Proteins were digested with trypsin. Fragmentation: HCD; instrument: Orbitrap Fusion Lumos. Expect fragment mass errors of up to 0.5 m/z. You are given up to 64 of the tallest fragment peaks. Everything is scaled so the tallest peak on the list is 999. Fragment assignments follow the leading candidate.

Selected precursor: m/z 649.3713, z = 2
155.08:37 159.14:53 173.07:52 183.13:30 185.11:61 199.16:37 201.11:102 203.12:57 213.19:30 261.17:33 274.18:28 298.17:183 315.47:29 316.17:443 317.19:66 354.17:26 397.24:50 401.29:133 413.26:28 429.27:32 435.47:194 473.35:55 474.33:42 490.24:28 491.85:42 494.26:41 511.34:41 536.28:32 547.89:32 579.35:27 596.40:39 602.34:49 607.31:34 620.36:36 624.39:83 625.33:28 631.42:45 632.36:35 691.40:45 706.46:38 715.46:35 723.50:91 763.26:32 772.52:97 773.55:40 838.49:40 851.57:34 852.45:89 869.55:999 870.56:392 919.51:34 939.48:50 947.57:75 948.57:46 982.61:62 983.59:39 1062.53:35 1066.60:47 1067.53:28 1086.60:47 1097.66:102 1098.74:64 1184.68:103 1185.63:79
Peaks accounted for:
- 173.07: a2
- 183.13: b2-H2O
- 201.11: b2
- 298.17: b3-H2O
- 316.17: b3
- 401.29: a4
- 429.27: b4
- 435.47: y8^2+
- 473.35: y4
- 491.85: y9^2+
- 602.34: y5
- 715.46: y6
- 772.52: y7
- 773.55: y7 iso1
- 851.57: y8-H2O
- 852.45: y8-NH3
- 869.55: y8
- 870.56: y8 iso1
- 939.48: b9
- 982.61: y9
- 983.59: y9 iso1
- 1097.66: y10
- 1098.74: y10 iso1
- 1184.68: y11
- 1185.63: y11 iso1
Best candidate: ISDLPGLENLVK
Match confidence: 99%
Also possible: nothing close
Mods: none; Calculated mass: 1296.7289 Da; Mass error: -0.7 ppm; Matched intensity: 68%; Backbone bonds with an ion: 9 of 11